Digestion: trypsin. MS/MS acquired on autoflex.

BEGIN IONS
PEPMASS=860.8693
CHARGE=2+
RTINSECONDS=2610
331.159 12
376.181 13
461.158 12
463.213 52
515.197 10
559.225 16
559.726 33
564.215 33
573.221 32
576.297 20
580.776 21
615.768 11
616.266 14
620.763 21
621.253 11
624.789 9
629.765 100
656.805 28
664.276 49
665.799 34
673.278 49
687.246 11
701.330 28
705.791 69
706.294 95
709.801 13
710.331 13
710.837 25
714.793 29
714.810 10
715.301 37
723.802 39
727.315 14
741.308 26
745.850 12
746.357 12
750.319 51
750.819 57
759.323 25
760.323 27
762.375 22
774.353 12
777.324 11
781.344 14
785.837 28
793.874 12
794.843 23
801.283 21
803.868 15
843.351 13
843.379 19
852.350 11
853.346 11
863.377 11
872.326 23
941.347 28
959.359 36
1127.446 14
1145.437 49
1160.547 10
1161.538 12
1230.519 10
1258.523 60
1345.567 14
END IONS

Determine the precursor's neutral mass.
1719.724 Da; that is (m/z − 1.00728) times 2.

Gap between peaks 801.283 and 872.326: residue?
The observed gap, 71.043, agrees with the residue mass of alanine (A), 71.037.

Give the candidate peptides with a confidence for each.
VGS[Phospho]HPEGGASWLSTAAN
Conf.: very high, 99%

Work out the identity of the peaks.
b(12)^2 (629.765); b(12) (1258.523); b(15)-18^2 isotope (750.819); y(5) (463.213); b(15)-18^2 (750.319); b(13)-18^2 (664.276); b(13)^2 (673.278); b(11) (1145.437); b(14)^2 (723.802); b(10) (959.359); b(11)-18^2 (564.215); b(11)^2 (573.221); b(14)-18^2 (714.793); b(10)-18 (941.347); b(16)-18^2 (785.837); b(15)^2 (759.323); b(9) (872.326); b(16)^2 (794.843); y(7) (762.375); b(8) (801.283); b(12)-98^2 (580.776); b(12)-18^2 (620.763); y(6) (576.297); y(4) (376.181); b(15)-98^2 (710.331); b(9)-98 (774.353); int. STAA (331.159); b(16)-98^2 isotope (746.357); b(16)-98^2 (745.850); b(4) (461.158); b(6) (687.246); precursor-17^2 (852.350); b(12)-98 (1160.547); a(12) (1230.519)

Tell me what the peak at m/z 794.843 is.
m/z 794.843 is due to b(16)^2, that is, the first 16 residues (VGSHPEGGASWLSTAA), charge 2+.

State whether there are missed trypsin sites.
Zero.

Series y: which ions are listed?
y4, y5, y6 and y7.